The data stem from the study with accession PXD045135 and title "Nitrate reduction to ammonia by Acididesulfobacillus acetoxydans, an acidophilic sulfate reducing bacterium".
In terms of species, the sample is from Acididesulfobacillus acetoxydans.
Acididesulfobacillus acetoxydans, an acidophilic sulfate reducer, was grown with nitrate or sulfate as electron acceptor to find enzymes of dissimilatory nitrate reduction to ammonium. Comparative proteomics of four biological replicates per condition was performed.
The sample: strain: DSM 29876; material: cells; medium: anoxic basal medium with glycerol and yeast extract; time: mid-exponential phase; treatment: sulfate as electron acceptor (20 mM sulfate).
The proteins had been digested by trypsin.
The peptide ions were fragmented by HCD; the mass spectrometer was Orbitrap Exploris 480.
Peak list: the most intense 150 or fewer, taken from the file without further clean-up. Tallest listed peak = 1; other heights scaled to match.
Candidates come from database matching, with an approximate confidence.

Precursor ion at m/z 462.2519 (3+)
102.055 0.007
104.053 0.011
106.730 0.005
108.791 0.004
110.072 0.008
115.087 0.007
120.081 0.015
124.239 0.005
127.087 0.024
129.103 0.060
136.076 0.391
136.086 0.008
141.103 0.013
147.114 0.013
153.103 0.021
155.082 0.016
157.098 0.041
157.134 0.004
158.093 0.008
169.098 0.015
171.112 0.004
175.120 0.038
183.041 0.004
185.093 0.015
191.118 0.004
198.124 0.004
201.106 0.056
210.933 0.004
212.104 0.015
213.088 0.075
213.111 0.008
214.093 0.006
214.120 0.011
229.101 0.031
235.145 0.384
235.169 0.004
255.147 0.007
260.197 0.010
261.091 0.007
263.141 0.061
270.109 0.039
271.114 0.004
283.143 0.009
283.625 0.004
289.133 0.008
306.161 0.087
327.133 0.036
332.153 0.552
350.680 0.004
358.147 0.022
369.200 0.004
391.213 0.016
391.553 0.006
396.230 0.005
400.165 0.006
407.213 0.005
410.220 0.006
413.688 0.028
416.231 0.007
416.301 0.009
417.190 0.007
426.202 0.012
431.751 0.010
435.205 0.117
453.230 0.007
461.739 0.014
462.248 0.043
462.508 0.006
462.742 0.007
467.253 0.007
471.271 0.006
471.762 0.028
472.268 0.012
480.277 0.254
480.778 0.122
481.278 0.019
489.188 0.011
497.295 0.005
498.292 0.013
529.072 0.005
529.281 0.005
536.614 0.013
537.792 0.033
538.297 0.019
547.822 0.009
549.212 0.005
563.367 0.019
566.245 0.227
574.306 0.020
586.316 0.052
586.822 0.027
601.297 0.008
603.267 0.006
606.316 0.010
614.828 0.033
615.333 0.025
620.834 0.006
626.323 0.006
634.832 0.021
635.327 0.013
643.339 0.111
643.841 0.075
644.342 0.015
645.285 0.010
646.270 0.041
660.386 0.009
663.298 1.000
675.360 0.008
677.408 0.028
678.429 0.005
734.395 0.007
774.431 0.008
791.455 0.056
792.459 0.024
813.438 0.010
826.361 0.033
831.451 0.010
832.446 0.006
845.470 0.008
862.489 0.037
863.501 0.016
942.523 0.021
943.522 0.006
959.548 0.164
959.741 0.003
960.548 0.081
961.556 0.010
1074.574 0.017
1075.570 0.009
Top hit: VGGPDPANNFRLK
Reliability: confident
Chemical formula: C61H97N19O18; Precursor mass error: +5.7 ppm; Intensity explained: 32%; Protein: Probable transcriptional regulatory protein DEACI_2344 (DEACI_2344, A0A8S0XXE8); Protein positions: 38-50; Protein's organism: Acididesulfobacillus acetoxydans; Residues the ladder does not order: none
Peak assignments:
m/z 147.114: y1
m/z 260.197: y2
m/z 416.301: y3
m/z 563.367: y4
m/z 677.408: y5
m/z 791.455: y6
m/z 396.230: y6 2+
m/z 862.489: y7
m/z 431.751: y7 2+
m/z 959.548: y8
m/z 480.277: y8 2+
m/z 1074.574: y9
m/z 537.792: y9 2+
m/z 586.316: y10 2+
m/z 391.213: y10 3+
m/z 614.828: y11 2+
m/z 410.220: y11 3+
m/z 643.339: y12 2+
m/z 157.098: b2
m/z 214.120: b3
m/z 426.202: b5
m/z 660.386: y5-NH3
m/z 774.431: y6-NH3
m/z 845.470: y7-NH3
m/z 942.523: y8-NH3
m/z 471.762: y8-NH3 2+
m/z 529.281: y9-NH3 2+
m/z 606.316: y11-NH3 2+
m/z 634.832: y12-NH3 2+
m/z 129.103: a2
m/z 462.248: parent 3+
m/z 212.104: internal-GGP
m/z 270.109: internal-GPD
m/z 283.143: internal-PAN
m/z 327.133: internal-GGPD
m/z 120.081: Imm-F
m/z 271.114: internal-GPD isotope
m/z 472.268: y8-NH3 2+ isotope
m/z 480.778: y8 2+ isotope
m/z 481.278: y8 2+ 2nd isotope
m/z 538.297: y9 2+ isotope
m/z 586.822: y10 2+ isotope
m/z 615.333: y11 2+ isotope
m/z 643.841: y12 2+ isotope
m/z 644.342: y12 2+ 2nd isotope
m/z 792.459: y6 isotope
m/z 943.522: y8-NH3 isotope
m/z 960.548: y8 isotope
m/z 961.556: y8 2nd isotope
m/z 1075.570: y9 isotope
Likely also present: VYPMEMR, 2+, precursor 463.22. Ions: y1 175.120, b2 263.141, y2 306.161, y3 435.205, y4 566.245, y5 663.298, y6 826.361